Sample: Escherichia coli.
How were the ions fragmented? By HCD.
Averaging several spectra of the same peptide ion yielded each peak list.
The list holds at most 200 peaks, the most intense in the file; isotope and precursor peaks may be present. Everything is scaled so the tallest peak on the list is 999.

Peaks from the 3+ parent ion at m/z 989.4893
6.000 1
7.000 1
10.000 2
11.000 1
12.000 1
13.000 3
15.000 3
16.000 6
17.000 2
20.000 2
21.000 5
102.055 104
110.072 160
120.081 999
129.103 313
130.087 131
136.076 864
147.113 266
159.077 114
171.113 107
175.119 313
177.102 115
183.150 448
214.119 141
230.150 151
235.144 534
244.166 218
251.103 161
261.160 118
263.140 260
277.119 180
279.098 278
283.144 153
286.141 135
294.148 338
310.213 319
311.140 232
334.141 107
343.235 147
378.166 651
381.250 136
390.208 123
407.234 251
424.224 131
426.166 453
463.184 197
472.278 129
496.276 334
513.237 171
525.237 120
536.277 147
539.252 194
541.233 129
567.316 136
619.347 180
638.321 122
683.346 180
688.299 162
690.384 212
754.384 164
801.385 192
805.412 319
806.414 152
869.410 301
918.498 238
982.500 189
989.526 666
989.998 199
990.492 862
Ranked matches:
1. YVDYFLPIVADAEAGFGGVLN(deam)AFELM(ox)K (99%)
Molecular formula: C140H204N28O41S
Calculated monoisotopic mass: 2965.4459 Da
Intensity explained: 78%
Bond coverage: 13 of 26
Taxon: Escherichia coli
Peak identities: y(1) 147.113, y(2) 294.148, y(3) 407.234, y(4) 536.277, y(5) 683.346, y(6) 754.384, y(7) 869.410, y(8) 982.500, b(2) 263.140, b(3) 378.166, b(4) 541.233, b(5) 688.299, b(6) 801.385, y(1)-H2O 129.103, y(1)-NH3 130.087, y(2)-CH4SO 230.150, y(2)-NH3 277.119, y(3)-CH4SO 343.235, y(3)-NH3 390.208, y(4)-CH4SO 472.278, y(5)-CH4SO 619.347, y(6)-CH4SO 690.384, y(7)-CH4SO 805.412, y(8)-CH4SO 918.498, a(2) 235.144, a(4) 513.237, int(VA) 171.113, int(GGV) 214.119, int(DY-CO) 251.103, int(FL) 261.160, int(DY) 279.098, int(YF-CO) 283.144, int(VAD) 286.141, int(PIV) 310.213, int(YF) 311.140, int(N(deam)AF) 334.141, int(PIVA) 381.250, int(YFL) 424.224, int(DYF) 426.166, int(N(deam)AFE) 463.184, int(PIVAD) 496.276, int(VDYF) 525.237, int(DYFL) 539.252, int(PIVADA) 567.316, imm(E) 102.055, imm(F) 120.081, imm(Y) 136.076, y(7)-CH4SO 13C 806.414